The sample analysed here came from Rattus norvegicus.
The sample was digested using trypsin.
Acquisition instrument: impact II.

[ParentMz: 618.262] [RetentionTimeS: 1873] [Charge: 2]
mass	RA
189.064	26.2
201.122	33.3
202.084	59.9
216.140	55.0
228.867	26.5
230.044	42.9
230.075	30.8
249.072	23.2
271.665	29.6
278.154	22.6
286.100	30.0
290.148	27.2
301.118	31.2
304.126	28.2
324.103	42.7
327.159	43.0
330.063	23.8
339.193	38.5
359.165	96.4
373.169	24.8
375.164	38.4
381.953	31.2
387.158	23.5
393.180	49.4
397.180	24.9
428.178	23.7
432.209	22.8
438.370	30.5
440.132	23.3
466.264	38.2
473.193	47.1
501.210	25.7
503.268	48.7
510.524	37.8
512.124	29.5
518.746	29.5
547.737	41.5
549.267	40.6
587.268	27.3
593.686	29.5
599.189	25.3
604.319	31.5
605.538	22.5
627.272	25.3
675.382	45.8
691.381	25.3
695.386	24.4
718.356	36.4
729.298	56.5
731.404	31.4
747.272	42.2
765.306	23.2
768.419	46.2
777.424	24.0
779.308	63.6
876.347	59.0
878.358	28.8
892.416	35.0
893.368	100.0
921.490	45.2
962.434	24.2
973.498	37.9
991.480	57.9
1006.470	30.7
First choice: DNLNDDGVDMK (prob. 0.99)
Modifications: none | Elemental formula: C48H78N14O22S | Intensity explained: 18% | Neutral mass: 1234.509 Da | Residues whose order the peaks leave open: D1-N2, N4-D6, G7-V8, M10-K11
Fragment assignments: {"893.368": "y8", "202.084": "a2", "876.347": "y8-NH3", "393.180": "y3", "549.267": "y5", "375.164": "y3-H2O", "230.075": "b2", "1006.470": "y9", "278.154": "y2"}